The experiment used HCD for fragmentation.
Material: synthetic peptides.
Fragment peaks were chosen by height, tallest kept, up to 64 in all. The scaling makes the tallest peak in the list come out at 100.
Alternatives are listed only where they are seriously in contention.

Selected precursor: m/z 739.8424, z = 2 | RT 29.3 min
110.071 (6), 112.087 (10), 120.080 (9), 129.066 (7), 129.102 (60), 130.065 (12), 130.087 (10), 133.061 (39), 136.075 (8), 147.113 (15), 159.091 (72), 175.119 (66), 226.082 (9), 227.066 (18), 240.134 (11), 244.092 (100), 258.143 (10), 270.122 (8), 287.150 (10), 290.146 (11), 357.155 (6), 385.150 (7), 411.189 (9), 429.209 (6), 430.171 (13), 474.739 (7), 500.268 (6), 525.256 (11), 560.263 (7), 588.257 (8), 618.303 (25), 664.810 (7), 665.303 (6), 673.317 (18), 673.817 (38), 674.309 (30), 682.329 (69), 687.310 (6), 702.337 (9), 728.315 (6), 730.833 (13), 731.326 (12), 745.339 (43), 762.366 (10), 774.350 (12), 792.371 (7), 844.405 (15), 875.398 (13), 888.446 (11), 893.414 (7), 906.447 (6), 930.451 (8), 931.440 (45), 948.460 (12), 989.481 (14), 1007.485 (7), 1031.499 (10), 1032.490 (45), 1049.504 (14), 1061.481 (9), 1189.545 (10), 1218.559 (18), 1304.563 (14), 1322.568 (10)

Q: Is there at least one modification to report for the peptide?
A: Nope.

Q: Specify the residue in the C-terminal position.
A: Arginine, R.

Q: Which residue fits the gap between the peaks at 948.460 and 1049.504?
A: Spacing 101.044 -> threonine (T), residue mass 101.048.

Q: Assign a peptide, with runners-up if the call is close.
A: DQWTSVANMRDR [99%]

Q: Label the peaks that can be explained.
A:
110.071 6 unassigned
112.087 10 R-NH3 immonium
120.080 9 unassigned
129.066 7 unassigned
129.102 60 unassigned
130.065 12 unassigned
130.087 10 unassigned
133.061 39 unassigned
136.075 8 unassigned
147.113 15 unassigned
159.091 72 W immonium
175.119 66 y(1)
226.082 9 b(2)-H2O
227.066 18 b(2)-NH3
240.134 11 int SVA-H2O
244.092 100 b(2)
258.143 10 int SVA
270.122 8 unassigned
287.150 10 unassigned
290.146 11 y(2)
357.155 6 unassigned
385.150 7 unassigned
411.189 9 unassigned
429.209 6 unassigned
430.171 13 b(3)
474.739 7 y(8)^2+
500.268 6 unassigned
525.256 11 y(9)^2+
560.263 7 y(4)-NH3
588.257 8 unassigned
618.303 25 y(10)^2+
664.810 7 unassigned
665.303 6 unassigned
673.317 18 y(5)-H2O
673.817 38 y(11)-NH3^2+
674.309 30 y(5)-NH3
682.329 69 y(11)^2+
687.310 6 unassigned
702.337 9 unassigned
728.315 6 unassigned
730.833 13 precursor-H2O^2+
731.326 12 precursor-NH3^2+
745.339 43 y(6)-NH3
762.366 10 y(6)
774.350 12 unassigned
792.371 7 unassigned
844.405 15 y(7)-NH3
875.398 13 unassigned
888.446 11 unassigned
893.414 7 unassigned
906.447 6 unassigned
930.451 8 y(8)-H2O
931.440 45 y(8)-NH3
948.460 12 y(8)
989.481 14 unassigned
1007.485 7 unassigned
1031.499 10 y(9)-H2O
1032.490 45 y(9)-NH3
1049.504 14 y(9)
1061.481 9 unassigned
1189.545 10 b(10)
1218.559 18 y(10)-NH3
1304.563 14 b(11)
1322.568 10 unassigned

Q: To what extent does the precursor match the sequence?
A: From the calculated m/z, 739.8439, an error of -2.0 ppm follows.